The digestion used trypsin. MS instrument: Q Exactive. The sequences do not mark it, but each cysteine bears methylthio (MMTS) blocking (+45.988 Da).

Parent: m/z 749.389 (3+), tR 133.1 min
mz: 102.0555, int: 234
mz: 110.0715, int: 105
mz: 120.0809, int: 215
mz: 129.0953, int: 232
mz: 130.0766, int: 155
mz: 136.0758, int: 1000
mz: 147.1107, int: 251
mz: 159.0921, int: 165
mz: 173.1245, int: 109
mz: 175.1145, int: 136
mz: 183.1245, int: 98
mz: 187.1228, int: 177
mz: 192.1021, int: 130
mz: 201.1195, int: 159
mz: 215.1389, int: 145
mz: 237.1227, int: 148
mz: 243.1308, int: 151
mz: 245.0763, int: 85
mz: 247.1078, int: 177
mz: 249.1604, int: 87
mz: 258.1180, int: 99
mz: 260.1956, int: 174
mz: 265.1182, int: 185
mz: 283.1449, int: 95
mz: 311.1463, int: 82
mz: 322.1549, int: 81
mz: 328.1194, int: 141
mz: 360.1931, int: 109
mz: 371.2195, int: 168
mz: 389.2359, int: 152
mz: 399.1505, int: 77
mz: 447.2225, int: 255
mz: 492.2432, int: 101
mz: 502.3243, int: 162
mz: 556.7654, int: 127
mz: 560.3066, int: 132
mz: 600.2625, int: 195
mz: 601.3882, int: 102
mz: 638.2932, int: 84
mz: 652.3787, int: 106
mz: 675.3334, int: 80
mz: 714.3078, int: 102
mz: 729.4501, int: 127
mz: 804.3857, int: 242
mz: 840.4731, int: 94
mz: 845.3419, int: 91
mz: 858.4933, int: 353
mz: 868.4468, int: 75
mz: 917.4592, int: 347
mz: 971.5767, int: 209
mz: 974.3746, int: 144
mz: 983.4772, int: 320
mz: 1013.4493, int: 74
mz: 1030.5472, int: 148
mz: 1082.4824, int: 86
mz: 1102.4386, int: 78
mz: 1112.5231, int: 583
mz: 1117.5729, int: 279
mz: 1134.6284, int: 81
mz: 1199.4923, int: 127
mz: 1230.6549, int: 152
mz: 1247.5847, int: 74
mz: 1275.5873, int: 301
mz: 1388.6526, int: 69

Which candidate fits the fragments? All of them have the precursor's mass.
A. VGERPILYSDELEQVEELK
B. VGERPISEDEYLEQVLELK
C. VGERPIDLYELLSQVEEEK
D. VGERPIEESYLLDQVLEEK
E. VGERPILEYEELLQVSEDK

Candidate B.

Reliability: near certain, 99%
What each peak is: 102.0555 immonium E, 136.0758 immonium Y, 147.1107 y1, 245.0763 internal ED, 260.1956 y2, 389.2359 y3, 492.2432 b9^2, 502.3243 y4, 556.7654 b10^2, 601.3882 y5, 638.2932 b11^2, 652.3787 b6, 729.4501 y6, 840.4731 y7-H2O, 858.4933 y7, 868.4468 b8, 971.5767 y8, 983.4772 b9, 1112.5231 b10, 1134.6284 y9, 1247.5847 a11, 1275.5873 b11, 1388.6526 b12
Likely also present: YTLSILEDIGGGEK, 2+, precursor 747.89. Ions: 265.1182 b2, 447.2225 y5, 560.3066 y6, 675.3334 y7, 917.4592 y9, 1030.5472 y10, 1117.5729 y11, 1230.6549 y12